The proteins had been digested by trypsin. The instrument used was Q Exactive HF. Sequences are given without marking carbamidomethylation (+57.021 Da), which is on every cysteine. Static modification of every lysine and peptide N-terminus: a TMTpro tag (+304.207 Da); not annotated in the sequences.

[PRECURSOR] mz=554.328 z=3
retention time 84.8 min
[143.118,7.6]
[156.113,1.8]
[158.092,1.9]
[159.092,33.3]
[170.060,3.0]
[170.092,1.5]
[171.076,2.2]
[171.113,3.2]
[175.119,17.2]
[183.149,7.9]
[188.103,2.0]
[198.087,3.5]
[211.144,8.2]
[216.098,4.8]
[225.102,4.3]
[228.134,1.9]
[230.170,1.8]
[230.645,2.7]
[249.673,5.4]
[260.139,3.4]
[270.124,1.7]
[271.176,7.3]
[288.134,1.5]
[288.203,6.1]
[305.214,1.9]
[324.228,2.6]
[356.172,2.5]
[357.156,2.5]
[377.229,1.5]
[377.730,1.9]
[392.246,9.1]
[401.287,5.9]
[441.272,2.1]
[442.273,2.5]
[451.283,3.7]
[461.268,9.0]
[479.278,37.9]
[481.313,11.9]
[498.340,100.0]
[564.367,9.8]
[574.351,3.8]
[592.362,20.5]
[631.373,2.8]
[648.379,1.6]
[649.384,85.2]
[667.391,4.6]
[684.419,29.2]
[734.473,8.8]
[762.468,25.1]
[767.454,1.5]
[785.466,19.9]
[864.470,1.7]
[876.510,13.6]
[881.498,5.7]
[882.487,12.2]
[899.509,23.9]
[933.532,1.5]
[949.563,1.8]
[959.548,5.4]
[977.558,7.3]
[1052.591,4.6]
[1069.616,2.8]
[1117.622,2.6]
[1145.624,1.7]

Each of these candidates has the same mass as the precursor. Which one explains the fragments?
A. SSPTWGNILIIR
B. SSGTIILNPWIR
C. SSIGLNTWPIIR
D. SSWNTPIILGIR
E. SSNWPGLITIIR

C, which is SSIGLNTWPIIR.

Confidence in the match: 99%
Annotation: 498.340 -> y4+, 649.384 -> b4+, 479.278 -> b2+, 159.092 -> immonium W, 684.419 -> y5+, 762.468 -> b5+, 899.509 -> y7+, 592.362 -> b3+, 785.466 -> y6+, 175.119 -> y1+, 876.510 -> b6+, 882.487 -> y7-NH3+, 481.313 -> y4-NH3+, 564.367 -> a3+, 392.246 -> b1+, 461.268 -> b2-H2O+, 734.473 -> a5+, 211.144 -> int(PI), 183.149 -> int(PI-CO), 143.118 -> int(IG-CO), 977.558 -> b7+, 271.176 -> y2-NH3+, 288.203 -> y2+, 401.287 -> y3+, 881.498 -> y7-H2O+, 959.548 -> b7-H2O+, 249.673 -> y4++, 216.098 -> int(NT), 1052.591 -> y9-NH3+, 667.391 -> y5-NH3+, 574.351 -> b3-H2O+, 451.283 -> a2+, 198.087 -> int(NT-H2O), 260.139 -> int(TW-CO), 171.113 -> int(IG), 1069.616 -> y9+, 631.373 -> b4-H2O+, 324.228 -> int(PII), 188.103 -> int(NT-CO), 228.134 -> int(LN), 158.092 -> y1-NH3+, 305.214 -> cleaved tag, 949.563 -> a7+, 270.124 -> int(TW-H2O), 1145.624 -> b8-H2O+, 288.134 -> int(TW), 767.454 -> y6-H2O+